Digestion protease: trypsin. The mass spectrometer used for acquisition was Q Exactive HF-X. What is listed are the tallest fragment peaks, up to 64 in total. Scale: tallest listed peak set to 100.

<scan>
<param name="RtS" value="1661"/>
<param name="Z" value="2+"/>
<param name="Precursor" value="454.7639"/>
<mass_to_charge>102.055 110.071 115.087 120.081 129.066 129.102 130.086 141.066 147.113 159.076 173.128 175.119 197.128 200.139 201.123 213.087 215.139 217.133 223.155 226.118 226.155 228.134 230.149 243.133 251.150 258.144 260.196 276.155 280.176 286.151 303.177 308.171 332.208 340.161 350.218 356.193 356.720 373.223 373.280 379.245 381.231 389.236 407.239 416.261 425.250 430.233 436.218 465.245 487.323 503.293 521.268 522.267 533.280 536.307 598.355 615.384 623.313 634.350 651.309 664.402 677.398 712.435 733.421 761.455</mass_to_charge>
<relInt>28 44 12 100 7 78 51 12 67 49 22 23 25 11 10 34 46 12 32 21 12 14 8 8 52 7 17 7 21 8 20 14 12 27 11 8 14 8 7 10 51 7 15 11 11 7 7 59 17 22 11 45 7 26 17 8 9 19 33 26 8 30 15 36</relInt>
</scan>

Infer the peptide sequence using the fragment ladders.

A neutral mass of 907.513 Da follows from the precursor at m/z 454.7639 with charge 2+.

The y ions, taken from the C-terminus, build up from water plus a proton (19.018):
y1 147.113: +128.095 = K
y2 276.155: +129.042 = E
y3 389.236: +113.081 = L/I
y4 536.307: +147.071 = F
y5 664.402: +128.095 = K
y6 761.455: +97.053 = P
Remainder from the last y ion to MH+: 147.07 = F

The peptide comes out as FPKFLEK, calculated mass 907.517 Da. The ladders do not distinguish L from I.

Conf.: 0.95
Other candidates: FPKIEFK (confidence 0.05)
Ions assigned (first sequence): y1 at 147.11, y2 at 276.16, y3 at 389.24, y4 at 536.31, y5 at 664.40, y6 at 761.46, y6++ at 381.23, b3 at 373.22, y1-H2O at 129.10, y1-NH3 at 130.09, y2-H2O at 258.14, b3-NH3 at 356.19, a2 at 217.13, immonium E at 102.06, immonium F at 120.08